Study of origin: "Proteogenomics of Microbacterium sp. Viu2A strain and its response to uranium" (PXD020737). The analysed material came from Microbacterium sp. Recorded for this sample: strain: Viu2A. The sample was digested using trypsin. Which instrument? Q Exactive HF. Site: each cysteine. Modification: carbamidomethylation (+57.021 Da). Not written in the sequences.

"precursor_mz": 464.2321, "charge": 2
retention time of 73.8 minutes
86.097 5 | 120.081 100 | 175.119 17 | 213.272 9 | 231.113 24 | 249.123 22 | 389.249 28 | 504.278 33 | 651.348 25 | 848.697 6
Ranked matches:
- EFFDTLR (confidence 99%)
Chemical formula: C43H62N10O13; Calculated mass: 926.4498 Da; Precursor error: -0.1 ppm; Intensity explained: 85%; Cleavages seen: 4 of 6; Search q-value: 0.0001; Source protein: Glycine dehydrogenase (decarboxylating) (gcvP, A0AAJ5SK22); Residues: 410-416; Neutral mass: 926.450 Da; Order not shown by the fragments: E1-F2, T5-L6
Fragment ions:
120.081  immonium F
504.278  y4
389.249  y3
651.348  y5
249.123  a2
175.119  y1
86.097  immonium L/I